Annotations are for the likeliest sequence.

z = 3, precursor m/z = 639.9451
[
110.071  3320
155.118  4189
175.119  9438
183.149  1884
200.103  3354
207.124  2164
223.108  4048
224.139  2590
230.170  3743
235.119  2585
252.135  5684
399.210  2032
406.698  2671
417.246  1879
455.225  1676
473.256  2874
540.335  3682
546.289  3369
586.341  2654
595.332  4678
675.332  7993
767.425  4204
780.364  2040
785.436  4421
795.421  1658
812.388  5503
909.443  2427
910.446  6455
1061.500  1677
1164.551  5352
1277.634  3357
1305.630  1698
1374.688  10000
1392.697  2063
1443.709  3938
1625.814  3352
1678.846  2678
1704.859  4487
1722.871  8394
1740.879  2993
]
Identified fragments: 175.119 [y1+ +R]; 417.246 [y3+ +LE]; 546.289 [y4+ +E]; 675.332 [y5+ +E]; 812.388 [y6+ +H]; 406.698 [y6++]; 909.443 [y7+ +P]; 455.225 [y7++]; 473.256 [b3-H3PO4+]; 586.341 [b4-H3PO4+]; 110.071 [Imm-H]; 230.170 [intact tag]
Proposed sequence: [TMT6plex]-SS[Phospho]SLGST[Phospho]PHEELER - less likely; else [TMT6plex]-SSS[Phospho]LGST[Phospho]PHEELER - less likely; else [TMT6plex]-SS[Phospho]SLGS[Phospho]TPHEELER - less likely; else [TMT6plex]-SSS[Phospho]LGS[Phospho]TPHEELER - less likely
The peaks do not settle the modification site.

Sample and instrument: The sample analysed here came from Homo sapiens. Sample conditions: strain: SPC2 induced pluripotent stem cell line; material: iPSC-derived alveolar epithelial type 2 cells; time: day 113 of differentiation; medium: CK+DCI medium, 3D Matrigel alveolospheres. For digestion, trypsin was used. Recorded on Q Exactive HF-X. Where isotope peaks gave a fragment's charge, it was converted to its singly charged m/z.